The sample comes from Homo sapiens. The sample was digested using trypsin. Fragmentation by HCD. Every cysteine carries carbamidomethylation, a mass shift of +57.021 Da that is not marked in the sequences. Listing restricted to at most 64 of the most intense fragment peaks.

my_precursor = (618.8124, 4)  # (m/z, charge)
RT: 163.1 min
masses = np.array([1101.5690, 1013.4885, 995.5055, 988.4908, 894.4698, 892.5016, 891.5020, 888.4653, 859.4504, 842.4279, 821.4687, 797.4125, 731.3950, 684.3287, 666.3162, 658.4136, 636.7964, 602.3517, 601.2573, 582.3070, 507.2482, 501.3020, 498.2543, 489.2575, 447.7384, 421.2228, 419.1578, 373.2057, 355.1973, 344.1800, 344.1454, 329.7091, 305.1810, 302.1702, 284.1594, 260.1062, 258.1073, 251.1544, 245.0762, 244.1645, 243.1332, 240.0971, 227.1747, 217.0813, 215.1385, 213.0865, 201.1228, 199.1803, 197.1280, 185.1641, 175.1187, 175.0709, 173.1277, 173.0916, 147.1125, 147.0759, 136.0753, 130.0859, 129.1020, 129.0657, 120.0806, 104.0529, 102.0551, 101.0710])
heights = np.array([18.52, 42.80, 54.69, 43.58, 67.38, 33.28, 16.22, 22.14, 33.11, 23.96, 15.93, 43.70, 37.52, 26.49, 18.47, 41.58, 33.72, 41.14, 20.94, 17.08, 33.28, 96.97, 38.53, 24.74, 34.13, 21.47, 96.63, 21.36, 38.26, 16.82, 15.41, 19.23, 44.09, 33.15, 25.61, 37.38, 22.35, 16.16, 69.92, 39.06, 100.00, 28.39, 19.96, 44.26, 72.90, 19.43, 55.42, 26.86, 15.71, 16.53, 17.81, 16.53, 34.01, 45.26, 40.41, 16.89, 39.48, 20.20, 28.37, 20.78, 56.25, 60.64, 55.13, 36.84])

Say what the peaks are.
147.11: y1 +K, 305.18: y3 +SA, 501.30: y5 +PV, 251.15: y5^2, 602.35: y6 +T, 731.40: y7 +E, 859.45: y8 +Q, 988.49: y9 +E, 1101.57: y10 +I, 175.07: b2 +SS, 684.33: b7, 797.41: b8 +L, 1013.49: b10 +SE, 507.25: b10^2, 636.80: b12^2 +MQ, 129.10: y1-18, 130.09: y1-17, 201.12: y2-17, 842.43: y8-17, 421.22: y8-18^2, 666.32: b7-18, 147.08: a2, 284.16: PVS internal, 355.20: PVSA internal, 101.07: imm. Q, 102.06: imm. E, 104.05: imm. M

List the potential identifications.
{"SSVSHSVLSEMQVIEQETPVSAK": 0.99}

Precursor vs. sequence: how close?
By calculation the m/z is 618.8126, which means an error of -0.4 ppm.

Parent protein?
ADP-ribosylation factor GTPase-activating protein 2 (ARFGAP2, Q8N6H7), residues 314 to 336.